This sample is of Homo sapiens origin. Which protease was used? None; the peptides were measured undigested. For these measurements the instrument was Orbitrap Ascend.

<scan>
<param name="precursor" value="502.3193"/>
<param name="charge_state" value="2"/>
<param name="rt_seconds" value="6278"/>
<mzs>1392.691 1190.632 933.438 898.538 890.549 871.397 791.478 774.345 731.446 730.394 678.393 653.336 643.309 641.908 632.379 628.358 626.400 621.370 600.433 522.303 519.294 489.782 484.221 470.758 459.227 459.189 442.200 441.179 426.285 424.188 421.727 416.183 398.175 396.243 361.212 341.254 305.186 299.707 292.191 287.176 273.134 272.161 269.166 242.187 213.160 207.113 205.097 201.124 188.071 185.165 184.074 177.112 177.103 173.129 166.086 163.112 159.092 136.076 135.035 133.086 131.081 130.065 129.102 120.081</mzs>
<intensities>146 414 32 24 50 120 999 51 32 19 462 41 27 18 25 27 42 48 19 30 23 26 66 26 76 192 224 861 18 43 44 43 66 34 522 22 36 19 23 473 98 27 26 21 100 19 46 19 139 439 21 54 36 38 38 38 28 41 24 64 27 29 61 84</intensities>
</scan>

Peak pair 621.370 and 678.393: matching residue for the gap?
Observed difference: 57.023. Matching residue: glycine (G). Residue mass: 57.021.

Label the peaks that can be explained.
166.086 = y1, 522.303 = y4, 621.370 = y5, 678.393 = y6, 791.478 = y7, 396.243 = y7^2, 890.549 = y8, 213.160 = b2, 185.165 = a2, 426.285 = internal IGVR, 120.081 = imm(F)

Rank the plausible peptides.
1) LVIGVRSLF (99%)